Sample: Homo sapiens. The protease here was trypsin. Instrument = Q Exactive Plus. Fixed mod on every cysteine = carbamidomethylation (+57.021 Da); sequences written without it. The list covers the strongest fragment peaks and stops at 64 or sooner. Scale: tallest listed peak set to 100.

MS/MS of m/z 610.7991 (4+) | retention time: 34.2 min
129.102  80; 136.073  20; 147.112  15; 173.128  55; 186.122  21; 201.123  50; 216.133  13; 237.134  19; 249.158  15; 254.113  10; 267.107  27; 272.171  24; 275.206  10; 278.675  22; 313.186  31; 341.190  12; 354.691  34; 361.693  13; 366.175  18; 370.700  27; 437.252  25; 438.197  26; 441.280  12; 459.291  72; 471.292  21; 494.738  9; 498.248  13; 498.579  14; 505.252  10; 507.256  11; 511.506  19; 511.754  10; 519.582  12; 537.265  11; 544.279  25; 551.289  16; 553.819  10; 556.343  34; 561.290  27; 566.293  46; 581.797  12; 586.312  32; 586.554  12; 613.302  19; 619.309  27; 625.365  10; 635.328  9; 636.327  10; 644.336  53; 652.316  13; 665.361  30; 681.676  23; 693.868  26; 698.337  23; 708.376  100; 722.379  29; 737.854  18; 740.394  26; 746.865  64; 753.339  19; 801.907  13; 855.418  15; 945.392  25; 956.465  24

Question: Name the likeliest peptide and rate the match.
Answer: {"SLVHEVGKPPQDVTDDS(+79.97)PPSKK": 0.99}

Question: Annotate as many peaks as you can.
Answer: y1-H2O 129.102, y1 147.112, a2 173.128, y5 3+ 186.122, b2 201.123, internal SK 216.133, internal VH 237.134, internal HE 267.107, y2 275.206, y5 2+ 278.675, y6-H3PO4 2+ 313.186, b7 2+ 361.693, internal VHE 366.175, y7-H3PO4 2+ 370.700, b4 437.252, internal PPQD 438.197, y4-H2O 441.280, y4 459.291, internal PPQDV 537.265, y5 556.343, b5 566.293, y6-H3PO4 625.365, b12-H2O 2+ 635.328, b12 2+ 644.336, b6 665.361, b13 2+ 693.868, y13-H3PO4 2+ 698.337, b7 722.379, y7-H3PO4 740.394, y14-H3PO4 2+ 746.865, b15 2+ 801.907, y8-H3PO4 855.418, y9-H3PO4 956.465

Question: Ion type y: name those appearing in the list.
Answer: y1, y2, y4 and y5.